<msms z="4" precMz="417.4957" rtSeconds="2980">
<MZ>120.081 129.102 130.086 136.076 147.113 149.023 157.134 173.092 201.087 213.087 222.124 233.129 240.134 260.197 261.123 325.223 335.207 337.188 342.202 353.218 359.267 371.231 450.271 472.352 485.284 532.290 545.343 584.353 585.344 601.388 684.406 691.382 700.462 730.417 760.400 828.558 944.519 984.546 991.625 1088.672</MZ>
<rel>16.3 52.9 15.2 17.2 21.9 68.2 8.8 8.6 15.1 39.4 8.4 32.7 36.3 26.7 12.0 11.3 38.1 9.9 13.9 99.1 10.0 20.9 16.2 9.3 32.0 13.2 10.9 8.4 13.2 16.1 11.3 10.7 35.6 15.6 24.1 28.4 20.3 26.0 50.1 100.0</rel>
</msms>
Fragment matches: y5 (485.284), y6 (584.353), b6 (684.406), b9 (984.546)
Proposed sequence: SIRDIVVSNVVAAPAR [highly likely]
Modified residues: none; Formula: C72H127N23O22; Monoisotopic mass: 1665.9526 Da; Precursor error: +0.7 ppm; Explained intensity: 8%; Cleavages seen: 4 of 15; From protein: 60S acidic ribosomal protein P0 (RPP0, A0A1D8PQS0); Residues: 95-110; Precursor neutral mass: 1665.954 Da; Order not fixed by the main ion series: S1-V6, V7-N9, A12-R16

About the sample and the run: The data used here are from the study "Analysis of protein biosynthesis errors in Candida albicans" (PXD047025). The biological material was derived from Candida albicans. Recorded for this sample: strain: T0; genotype: wild type; material: cells; medium: YPD; time: exponential phase (OD 1.0-1.5). Protease for the digest: trypsin. Mass spectrometer: Q Exactive.